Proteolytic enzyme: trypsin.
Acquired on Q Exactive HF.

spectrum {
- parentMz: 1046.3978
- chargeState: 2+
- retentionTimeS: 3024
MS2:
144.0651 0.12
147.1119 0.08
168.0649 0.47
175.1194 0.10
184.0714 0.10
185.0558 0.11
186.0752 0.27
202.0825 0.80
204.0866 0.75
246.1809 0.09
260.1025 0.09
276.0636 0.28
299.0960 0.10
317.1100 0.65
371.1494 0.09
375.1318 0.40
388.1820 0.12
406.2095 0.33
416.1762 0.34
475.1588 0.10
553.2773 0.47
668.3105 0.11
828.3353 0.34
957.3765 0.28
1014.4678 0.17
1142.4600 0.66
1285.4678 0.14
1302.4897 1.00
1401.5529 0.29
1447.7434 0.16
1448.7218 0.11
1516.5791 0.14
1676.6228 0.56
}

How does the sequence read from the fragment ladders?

With m/z 1046.3978 and charge 2+, the precursor has a neutral mass of 2090.781 Da.

Reading from the C-terminal end, the y series starts at water plus a proton (19.018):
y1 147.1119: +128.0941 = K
y2 246.1809: +99.0690 = V
y3 406.2095: +160.0286 = C(+57.02)
y4 553.2773: +147.0678 = F
y5 668.3105: +115.0332 = D
y6 828.3353: +160.0248 = C(+57.02)
y7 957.3765: +129.0412 = E
y9 1142.4600: +185.0835 = a gap that may be A + N, or G + Q (this step gives no order)
y10 1302.4897: +160.0297 = C(+57.02)
y11 1401.5529: +99.0632 = V
y12 1516.5791: +115.0262 = D
y13 1676.6228: +160.0437 = C(+57.02)
The gap from the last y ion to the whole peptide (MH+) is 415.17, which corresponds to a gap of unknown composition

b-ion ladder, read starting at the N-terminus, from a single proton (1.007):
b2 202.0825: +201.0752 = a gap that may be N + S (this step gives no order)
b3 317.1100: +115.0275 = D
b4 416.1762: +99.0662 = V

From these steps alone: {201.0752}DVC[+57.0215]DVC[+57.0215]{185.0835}EC[+57.0215]DFC[+57.0215]VK.

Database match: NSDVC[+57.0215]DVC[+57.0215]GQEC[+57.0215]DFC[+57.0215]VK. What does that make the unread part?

201.0752 = NS (calculated 201.075)
185.0835 = GQ (calculated 185.080)
Peptide mass: 2090.780 Da (calculated).

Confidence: high
Marked peaks: 1302.49 -> y10, 202.08 -> b2, 1142.46 -> y9, 317.11 -> b3, 1676.62 -> y13, 553.28 -> y4, 375.13 -> int. DVC[+57.0215], 828.34 -> y6, 416.18 -> b4, 406.21 -> y3, 1401.55 -> y11, 957.38 -> y7, 276.06 -> int. C[+57.0215]D, 1516.58 -> y12, 1285.47 -> y10-NH3, 388.18 -> a4, 185.06 -> b2-NH3, 668.31 -> y5, 475.16 -> int. C[+57.0215]GQE, 184.07 -> b2-H2O, 299.10 -> b3-H2O, 246.18 -> y2, 147.11 -> y1